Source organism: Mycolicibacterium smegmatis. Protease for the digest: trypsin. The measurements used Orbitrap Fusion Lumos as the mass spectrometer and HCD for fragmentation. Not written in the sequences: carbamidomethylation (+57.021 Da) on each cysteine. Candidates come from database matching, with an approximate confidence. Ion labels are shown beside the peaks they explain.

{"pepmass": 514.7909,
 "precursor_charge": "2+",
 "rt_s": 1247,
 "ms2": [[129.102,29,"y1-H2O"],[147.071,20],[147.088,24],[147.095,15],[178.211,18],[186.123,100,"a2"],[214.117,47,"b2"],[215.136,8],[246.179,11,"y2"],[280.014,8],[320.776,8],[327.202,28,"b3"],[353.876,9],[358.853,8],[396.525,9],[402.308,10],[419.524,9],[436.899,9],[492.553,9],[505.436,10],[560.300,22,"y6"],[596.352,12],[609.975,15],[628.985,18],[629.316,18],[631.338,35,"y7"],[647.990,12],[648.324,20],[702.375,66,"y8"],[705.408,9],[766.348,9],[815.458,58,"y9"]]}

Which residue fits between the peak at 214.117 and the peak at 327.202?
For a gap of 113.085, the match is leucine or isoleucine (L/I), with residue mass 113.084.

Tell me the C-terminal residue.
Lysine (K).

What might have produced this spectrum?
NVLAAGGAEVK
How sure: confident, 99%

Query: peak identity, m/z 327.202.
Peak m/z 327.202 -> b3: the first 3 residues (NVL), charge 1+.

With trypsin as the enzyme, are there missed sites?
Missed cleavages: none.

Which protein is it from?
Nitroreductase (MSMEI_3122, I7G8R6), residues 84 to 94 (not unique: other genes encoding it, 1).

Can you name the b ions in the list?
b2 and b3.